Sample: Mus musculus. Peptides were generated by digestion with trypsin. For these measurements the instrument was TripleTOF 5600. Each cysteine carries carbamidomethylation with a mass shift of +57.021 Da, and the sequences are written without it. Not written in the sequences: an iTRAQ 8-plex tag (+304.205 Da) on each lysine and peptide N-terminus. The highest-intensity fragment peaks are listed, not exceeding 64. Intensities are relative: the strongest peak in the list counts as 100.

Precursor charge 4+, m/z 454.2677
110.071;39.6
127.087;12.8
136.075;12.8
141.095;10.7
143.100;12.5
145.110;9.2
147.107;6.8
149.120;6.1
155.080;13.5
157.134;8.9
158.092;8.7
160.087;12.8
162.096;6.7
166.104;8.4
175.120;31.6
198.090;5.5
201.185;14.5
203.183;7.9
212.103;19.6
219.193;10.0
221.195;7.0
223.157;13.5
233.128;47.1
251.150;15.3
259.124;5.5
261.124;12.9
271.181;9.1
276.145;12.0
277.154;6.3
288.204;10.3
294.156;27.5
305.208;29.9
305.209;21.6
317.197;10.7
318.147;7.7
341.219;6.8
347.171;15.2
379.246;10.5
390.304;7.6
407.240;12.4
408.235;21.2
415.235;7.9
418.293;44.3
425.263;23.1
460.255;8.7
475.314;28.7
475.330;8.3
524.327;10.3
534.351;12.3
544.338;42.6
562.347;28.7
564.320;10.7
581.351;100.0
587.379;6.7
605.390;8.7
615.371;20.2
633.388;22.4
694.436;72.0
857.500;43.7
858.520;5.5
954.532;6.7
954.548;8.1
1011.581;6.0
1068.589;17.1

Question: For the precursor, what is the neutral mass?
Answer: The neutral mass is 1813.042 Da, from (m/z − 1.00728) × 4.

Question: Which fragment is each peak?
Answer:
mz,ion
175.120,y1 +R
288.204,y2 +L
425.263,y3 +H
524.327,y4 +V
581.351,y5 +G
694.436,y6 +L
857.500,y7 +Y
954.548,y8 +P
1011.581,y9 +G
1068.589,y10 +G
418.293,b1 +L
475.314,b2 +G
562.347,b3 +S
633.388,b4 +A
158.092,y1-NH3
271.181,y2-NH3
408.235,y3-NH3
564.320,y5-NH3
544.338,b3-H2O
615.371,b4-H2O
390.304,a1
534.351,a3
605.390,a4
127.087,int. GP-CO
155.080,int. GP
212.103,int. GGP
223.157,int. HL-CO
233.128,int. PY-CO
251.150,int. HL
261.124,int. PY
277.154,int. YL
294.156,int. GVH
318.147,int. GPY
407.240,int. LGVH
110.071,immonium H
136.075,immonium Y

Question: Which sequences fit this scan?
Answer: {"LGSALGGPYLGVHLR": "99%"}

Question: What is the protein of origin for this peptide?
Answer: GDP-fucose protein O-fucosyltransferase 2 (Pofut2, Q8VHI3), residues 280 to 294.